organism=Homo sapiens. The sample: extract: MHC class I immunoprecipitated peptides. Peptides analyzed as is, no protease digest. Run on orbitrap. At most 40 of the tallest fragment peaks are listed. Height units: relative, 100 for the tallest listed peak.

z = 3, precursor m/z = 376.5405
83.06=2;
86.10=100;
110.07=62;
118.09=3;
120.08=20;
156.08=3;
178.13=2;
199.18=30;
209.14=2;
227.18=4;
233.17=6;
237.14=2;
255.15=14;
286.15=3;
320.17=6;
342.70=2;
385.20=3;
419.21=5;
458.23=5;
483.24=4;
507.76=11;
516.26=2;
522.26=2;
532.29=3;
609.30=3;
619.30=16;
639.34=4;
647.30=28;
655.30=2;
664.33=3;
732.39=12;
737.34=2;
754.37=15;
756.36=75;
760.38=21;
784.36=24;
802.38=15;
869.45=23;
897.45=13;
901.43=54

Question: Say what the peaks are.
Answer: 118.09 y1 +V; 255.15 y2 +H; 483.24 y4 +PM; 639.34 y5 +R; 320.17 y5^2; 754.37 y6 +D; 901.43 y7 +F; 507.76 y8^2 +L; 227.18 b2 +LL; 237.14 y2-18; 737.34 y6-17; 199.18 a2; 385.20 internal-RPM; 419.21 internal-FDR; 516.26 internal-FDRP; 522.26 internal-RPMH; 532.29 internal-LFDR; 86.10 immonium L/I; 110.07 immonium H; 120.08 immonium F

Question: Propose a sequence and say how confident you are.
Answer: LLFDRPMHV
Chance of being right: 0.99
Competing matches: nothing close

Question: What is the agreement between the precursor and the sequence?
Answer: m/z (calc) = 376.5392; error = +3.5 ppm.

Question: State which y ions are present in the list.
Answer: y1, y2, y4, y5, y6, y7 and y8.

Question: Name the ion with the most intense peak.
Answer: m/z 86.10 corresponds to immonium L/I, i.e. the immonium ion of leucine or isoleucine.